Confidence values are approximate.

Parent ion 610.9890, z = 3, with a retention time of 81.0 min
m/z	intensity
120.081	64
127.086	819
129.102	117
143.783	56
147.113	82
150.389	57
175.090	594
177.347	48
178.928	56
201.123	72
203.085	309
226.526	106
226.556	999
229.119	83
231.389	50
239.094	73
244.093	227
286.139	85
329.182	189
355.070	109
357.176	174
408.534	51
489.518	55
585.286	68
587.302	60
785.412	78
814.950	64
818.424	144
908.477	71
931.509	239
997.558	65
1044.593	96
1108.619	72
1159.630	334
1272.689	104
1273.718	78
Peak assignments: y1 (147.113); y7 (818.424); y8 (931.509); y9 (1044.593); y10 (1159.630); y11 (1272.689); y15++ (814.950); b2 (203.085); y1-H2O (129.102); a2 (175.090); int AGD (244.093); int GDI (286.139); int AEK (329.182); int AGDI (357.176)
Peptide matches:
* AMAGDIIDILDAEKVEK (confidence 0.90)
Molecular formula: C79H135N19O28S
Calculated mass: 1829.9445 Da
Error: +0.4 ppm
Intensity explained: 46%
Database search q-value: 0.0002
Protein: AB hydrolase-1 domain-containing protein (FOMPIDRAFT_1131812, S8F1X6)
Precursor neutral mass: 1829.945 Da
Residues whose order the peaks leave open: A1-M2, A3-I6, D11-E16

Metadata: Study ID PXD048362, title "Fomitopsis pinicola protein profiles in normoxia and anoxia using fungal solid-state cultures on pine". The sample material stems from Fomitopsis pinicola. Protein digestion was performed with trypsin. What were the spectra measured on? Orbitrap Exploris 480.